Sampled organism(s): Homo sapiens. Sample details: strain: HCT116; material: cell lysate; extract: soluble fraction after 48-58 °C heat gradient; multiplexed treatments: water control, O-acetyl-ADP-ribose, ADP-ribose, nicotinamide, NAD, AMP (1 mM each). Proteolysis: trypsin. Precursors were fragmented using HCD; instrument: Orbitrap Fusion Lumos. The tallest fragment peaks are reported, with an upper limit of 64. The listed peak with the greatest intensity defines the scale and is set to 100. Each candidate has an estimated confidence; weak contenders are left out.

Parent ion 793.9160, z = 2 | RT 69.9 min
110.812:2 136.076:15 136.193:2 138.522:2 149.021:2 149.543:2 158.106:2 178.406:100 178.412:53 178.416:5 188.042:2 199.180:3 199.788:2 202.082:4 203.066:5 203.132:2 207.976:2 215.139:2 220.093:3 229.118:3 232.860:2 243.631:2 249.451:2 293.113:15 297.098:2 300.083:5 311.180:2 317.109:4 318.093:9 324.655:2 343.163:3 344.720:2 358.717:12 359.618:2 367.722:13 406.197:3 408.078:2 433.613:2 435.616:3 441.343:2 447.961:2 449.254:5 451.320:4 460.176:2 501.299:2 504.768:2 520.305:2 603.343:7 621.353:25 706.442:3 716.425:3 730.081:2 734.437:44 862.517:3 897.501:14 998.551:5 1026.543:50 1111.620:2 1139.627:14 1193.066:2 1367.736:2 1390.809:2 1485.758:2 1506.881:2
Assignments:
- 136.076: imm. Y
- 202.082: y2-H2O
- 203.066: y2-NH3
- 220.093: y2
- 317.109: y3-H2O
- 318.093: y3-NH3
- 343.163: int IDN
- 406.197: int IYE
- 520.305: b2
- 603.343: b3-H2O
- 621.353: b3
- 706.442: a4
- 716.425: b4-H2O
- 734.437: b4
- 897.501: b5
- 998.551: a6
- 1026.543: b6
- 1139.627: b7
- 1367.736: b9
Call: (tmtpro)-SQTIYEIIDNS [99%]
Chemical formula: C63[13C]7H112N14[15N]2O25; Monoisotopic mass: 1585.8160 Da; Explained intensity: 43%; Bonds covered: 7 of 10; Protein's organism: Homo sapiens; Precursor neutral mass: 1585.817 Da; Termini: one end was not made by the enzyme